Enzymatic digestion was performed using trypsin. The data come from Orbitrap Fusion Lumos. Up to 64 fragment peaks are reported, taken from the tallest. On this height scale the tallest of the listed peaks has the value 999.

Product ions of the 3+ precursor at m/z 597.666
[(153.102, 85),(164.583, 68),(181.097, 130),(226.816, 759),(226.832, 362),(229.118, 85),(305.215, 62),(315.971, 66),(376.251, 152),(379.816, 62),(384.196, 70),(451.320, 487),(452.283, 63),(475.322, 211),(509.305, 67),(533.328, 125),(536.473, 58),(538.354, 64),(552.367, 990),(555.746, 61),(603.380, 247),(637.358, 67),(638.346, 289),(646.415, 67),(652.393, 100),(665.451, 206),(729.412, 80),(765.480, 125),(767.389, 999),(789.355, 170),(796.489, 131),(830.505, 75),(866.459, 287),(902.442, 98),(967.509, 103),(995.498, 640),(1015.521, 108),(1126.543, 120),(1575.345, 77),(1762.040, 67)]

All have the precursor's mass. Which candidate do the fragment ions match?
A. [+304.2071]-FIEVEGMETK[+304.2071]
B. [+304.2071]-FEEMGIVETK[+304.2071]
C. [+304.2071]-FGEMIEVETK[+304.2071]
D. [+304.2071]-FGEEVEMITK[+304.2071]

D ([+304.2071]-FGEEVEMITK[+304.2071]).

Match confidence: 99%
Peak annotations:
767.389,b_4
552.367,y_2
995.498,b_6
451.320,y_1
638.346,b_3
866.459,b_5
665.451,y_3
796.489,y_4
1126.543,b_7
967.509,a_6
229.118,int. EV
509.305,b_2
452.283,b_1
305.215,intact tag